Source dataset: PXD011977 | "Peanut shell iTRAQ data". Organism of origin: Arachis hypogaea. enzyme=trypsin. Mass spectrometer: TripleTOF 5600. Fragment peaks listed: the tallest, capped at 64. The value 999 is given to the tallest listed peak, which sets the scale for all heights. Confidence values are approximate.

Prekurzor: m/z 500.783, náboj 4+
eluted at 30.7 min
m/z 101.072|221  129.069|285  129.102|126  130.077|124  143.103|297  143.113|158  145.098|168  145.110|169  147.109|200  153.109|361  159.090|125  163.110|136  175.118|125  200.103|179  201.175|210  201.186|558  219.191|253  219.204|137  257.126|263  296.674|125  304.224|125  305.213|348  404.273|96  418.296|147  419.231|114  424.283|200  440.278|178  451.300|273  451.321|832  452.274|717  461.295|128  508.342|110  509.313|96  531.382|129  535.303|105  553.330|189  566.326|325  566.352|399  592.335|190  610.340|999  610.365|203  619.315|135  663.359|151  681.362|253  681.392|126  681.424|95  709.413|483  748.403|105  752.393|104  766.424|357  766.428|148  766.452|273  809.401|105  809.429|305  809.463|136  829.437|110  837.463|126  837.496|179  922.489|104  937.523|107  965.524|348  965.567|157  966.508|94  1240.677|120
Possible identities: {"[iTRAQ8plex]-FTGVGAQILGADDK[iTRAQ8plex]": "secure"}
PTMs: an iTRAQ 8-plex tag on the N-terminus and an iTRAQ 8-plex tag on K14 | Chemical formula: C75[13C]14H146N22[15N]2O27 | Calculated monoisotopic mass: 1999.1200 Da | Cleavages seen: 13 of 13 | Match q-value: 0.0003 | Source protein: Tocopherol cyclase (Ahy_A10g048154, A0A445B4E1) | Residues: 295-308 | Organism: Arachis hypogaea
Peak labels:
m/z 101.072|221 [n/a]  129.069|285 [n/a]  129.102|126 [n/a]  130.077|124 [n/a]  143.103|297 [n/a]  143.113|158 [n/a]  145.098|168 [n/a]  145.110|169 [n/a]  147.109|200 [n/a]  153.109|361 [n/a]  159.090|125 [n/a]  163.110|136 [n/a]  175.118|125 [n/a]  200.103|179 [int(AQ)]  201.175|210 [n/a]  201.186|558 [n/a]  219.191|253 [n/a]  219.204|137 [n/a]  257.126|263 [n/a]  296.674|125 [n/a]  304.224|125 [n/a]  305.213|348 [n/a]  404.273|96 [n/a]  418.296|147 [n/a]  419.231|114 [n/a]  424.283|200 [a1]  440.278|178 [n/a]  451.300|273 [n/a]  451.321|832 [y1]  452.274|717 [b1]  461.295|128 [n/a]  508.342|110 [n/a]  509.313|96 [n/a]  531.382|129 [n/a]  535.303|105 [b2-H2O]  553.330|189 [b2]  566.326|325 [n/a]  566.352|399 [y2]  592.335|190 [b3-H2O]  610.340|999 [b3]  610.365|203 [n/a]  619.315|135 [n/a]  663.359|151 [y3-H2O]  681.362|253 [y3]  681.392|126 [n/a]  681.424|95 [n/a]  709.413|483 [b4]  748.403|105 [n/a]  752.393|104 [y4]  766.424|357 [y13-NH3²⁺]  766.428|148 [n/a]  766.452|273 [b5]  809.401|105 [n/a]  809.429|305 [y5]  809.463|136 [n/a]  829.437|110 [n/a]  837.463|126 [b6]  837.496|179 [n/a]  922.489|104 [y6]  937.523|107 [n/a]  965.524|348 [b7]  965.567|157 [n/a]  966.508|94 [n/a]  1240.677|120 [n/a]